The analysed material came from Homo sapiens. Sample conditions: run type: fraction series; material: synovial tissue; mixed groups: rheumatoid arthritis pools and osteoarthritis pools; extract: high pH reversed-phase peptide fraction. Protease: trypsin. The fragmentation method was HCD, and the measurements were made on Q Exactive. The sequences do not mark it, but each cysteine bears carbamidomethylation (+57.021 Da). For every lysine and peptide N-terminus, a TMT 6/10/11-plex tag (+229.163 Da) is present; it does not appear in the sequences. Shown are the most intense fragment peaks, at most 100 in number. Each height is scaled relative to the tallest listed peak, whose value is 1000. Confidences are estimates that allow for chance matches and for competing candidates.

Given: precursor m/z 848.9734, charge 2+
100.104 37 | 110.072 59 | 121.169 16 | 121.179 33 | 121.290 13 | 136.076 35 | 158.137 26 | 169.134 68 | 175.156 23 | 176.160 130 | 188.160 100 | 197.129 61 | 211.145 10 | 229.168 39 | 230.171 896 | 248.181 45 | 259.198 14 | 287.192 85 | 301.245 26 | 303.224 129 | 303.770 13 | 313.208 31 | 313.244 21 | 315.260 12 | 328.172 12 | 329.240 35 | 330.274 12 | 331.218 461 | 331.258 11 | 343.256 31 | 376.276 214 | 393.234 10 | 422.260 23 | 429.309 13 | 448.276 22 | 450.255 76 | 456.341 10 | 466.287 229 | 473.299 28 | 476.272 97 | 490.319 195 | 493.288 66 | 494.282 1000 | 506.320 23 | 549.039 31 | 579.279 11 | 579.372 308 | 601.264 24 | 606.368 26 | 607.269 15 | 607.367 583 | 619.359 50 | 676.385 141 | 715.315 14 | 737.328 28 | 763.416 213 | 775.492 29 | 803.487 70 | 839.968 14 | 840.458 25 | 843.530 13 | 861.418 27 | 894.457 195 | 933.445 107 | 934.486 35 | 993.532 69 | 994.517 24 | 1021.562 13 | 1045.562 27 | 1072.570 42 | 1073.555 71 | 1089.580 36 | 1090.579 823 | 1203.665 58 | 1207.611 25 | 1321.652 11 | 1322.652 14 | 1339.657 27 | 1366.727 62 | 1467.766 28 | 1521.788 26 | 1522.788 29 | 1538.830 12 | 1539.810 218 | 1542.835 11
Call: TYIPVMSGENK (very strong)
Error: +3.0 ppm; Intensity explained: 77%; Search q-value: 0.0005; From protein: Titin (TTN, Q8WZ42); Protein positions: 15452-15462; Organism: Homo sapiens; Observed mass: 1695.932 Da
Explained peaks: 376.276 is y1+, 490.319 is y2+, 619.359 is y3+, 676.385 is y4+, 763.416 is y5+, 894.457 is y6+, 993.532 is y7+, 1090.579 is y8+, 1203.665 is y9+, 1366.727 is y10+, 331.218 is b1+, 494.282 is b2+, 607.367 is b3+, 803.487 is b5+, 1021.562 is b7+, 1072.570 is y8-H2O+, 1073.555 is y8-NH3+, 476.272 is b2-H2O+, 303.224 is a1+, 466.287 is a2+, 579.372 is a3+, 775.492 is a5+, 839.968 is p-H2O++, 840.458 is p-NH3++, 169.134 is internal PV-CO, 197.129 is internal PV, 211.145 is internal IP, 328.172 is internal PVM, 601.264 is internal PVMSGE, 136.076 is imm. Y, 230.171 is cleaved tag